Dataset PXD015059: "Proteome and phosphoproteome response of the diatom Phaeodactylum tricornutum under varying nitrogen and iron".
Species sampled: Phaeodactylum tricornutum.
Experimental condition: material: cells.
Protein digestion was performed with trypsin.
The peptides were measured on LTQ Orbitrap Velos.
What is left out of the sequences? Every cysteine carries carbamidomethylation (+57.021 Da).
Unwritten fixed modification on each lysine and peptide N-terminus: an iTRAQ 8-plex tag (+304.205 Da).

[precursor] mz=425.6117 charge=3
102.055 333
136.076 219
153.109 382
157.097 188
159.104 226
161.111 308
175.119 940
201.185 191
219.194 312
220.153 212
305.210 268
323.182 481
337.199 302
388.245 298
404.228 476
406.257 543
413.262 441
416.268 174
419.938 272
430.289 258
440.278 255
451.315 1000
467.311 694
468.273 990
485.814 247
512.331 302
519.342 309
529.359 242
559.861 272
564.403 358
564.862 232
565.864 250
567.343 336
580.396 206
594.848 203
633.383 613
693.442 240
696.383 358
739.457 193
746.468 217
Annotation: 175.119 = y(1), 305.210 = intact tag, 406.257 = b(1), 413.262 = y(3)-NH3, 419.938 = precursor-NH3³⁺, 430.289 = y(3), 512.331 = y(4)-NH3, 519.342 = b(2), 529.359 = y(4), 633.383 = b(3), 739.457 = y(6)-NH3, 746.468 = b(4)
Peptide call: TLNLVVRR 0.99
Mods: only the fixed ones
Formula: C49[13C]7H103N18[15N]O14
Calculated mass: 1273.8137 Da
Precursor mass error: -0.3 ppm
Intensity explained: 32%
Cleavages seen: 6 of 7
From protein: Uncharacterized protein (PTTT1_LOCUS52108, A0A8J9XA50)
Location: 233-240
Neutral mass: 1273.813 Da
Order not fixed by the main ion series: V6-R7